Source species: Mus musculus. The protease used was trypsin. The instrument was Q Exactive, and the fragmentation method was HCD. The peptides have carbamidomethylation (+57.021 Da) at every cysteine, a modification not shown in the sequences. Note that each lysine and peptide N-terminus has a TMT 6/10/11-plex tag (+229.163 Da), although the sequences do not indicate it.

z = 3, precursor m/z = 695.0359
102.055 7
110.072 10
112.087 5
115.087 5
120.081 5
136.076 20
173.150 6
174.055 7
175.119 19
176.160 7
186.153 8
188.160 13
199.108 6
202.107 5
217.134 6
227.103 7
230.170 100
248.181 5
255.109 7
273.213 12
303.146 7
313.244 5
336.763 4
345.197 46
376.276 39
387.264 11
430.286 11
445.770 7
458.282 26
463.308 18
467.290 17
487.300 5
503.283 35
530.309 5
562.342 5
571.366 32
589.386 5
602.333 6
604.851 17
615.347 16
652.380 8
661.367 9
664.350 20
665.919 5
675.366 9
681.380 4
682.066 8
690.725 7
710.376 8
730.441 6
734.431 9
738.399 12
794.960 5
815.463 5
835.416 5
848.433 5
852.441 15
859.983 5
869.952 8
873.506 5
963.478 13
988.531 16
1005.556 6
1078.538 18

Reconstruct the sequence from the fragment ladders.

Precursor (3+) at m/z 695.0359: neutral mass 2082.086 Da.

y series read C-terminus first; origin at water plus a proton (19.018):
y1 376.276: +357.258 = K(+229.16)
y2 463.308: +87.032 = S
y ion 681.380: +218.072 = tentatively A + M(+15.99), or M + S, order unknown
y ion 738.399: +57.019 = G
y ion 852.441: +114.042 = N
y ion 1078.538: +226.097 = tentatively E + P, order unknown
Step from the final y ion to the whole peptide (MH+): 1004.56 = an unassigned stretch

For the b series, read from the N-terminus and start from a proton (1.007):
b1 345.197: +344.190 = D with the terminal +229.16
b2 458.282: +113.085 = L/I
b3 571.366: +113.084 = L/I
b4 734.431: +163.065 = Y
b6 1005.556: +271.125 = tentatively D + R, order unknown

Putting the steps together: DLLY{271.125}{226.097}NG{218.072}SK. This is not a full sequence. L stands for leucine or isoleucine, which have the same mass.

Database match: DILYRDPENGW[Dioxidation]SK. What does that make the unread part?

271.125 = RD (calculated 271.128)
226.097 = PE (calculated 226.095)
218.072 = W[Dioxidation] (calculated 218.069)
Its calculated mass is 2082.079 Da, and the precursor gives 2082.086.

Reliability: 90%
Fragment annotation: tag ion = 230.170, b1 = 345.197, y1 = 376.276, b6^2 = 503.283, b3 = 571.366, b2 = 458.282, Y immonium = 136.076, y3-17 = 664.350, y2 = 463.308, y7 = 1078.538, b6-17 = 988.531, y5 = 852.441, y6-18 = 963.478, y4 = 738.399, a2 = 430.286, b4 = 734.431, y12^2 = 869.952, b5^2 = 445.770, E immonium = 102.055, int PE = 227.103, b6 = 1005.556, int PE-28 = 199.108, b5-17 = 873.506, R-17 immonium = 112.087, y5-17 = 835.416, y3 = 681.380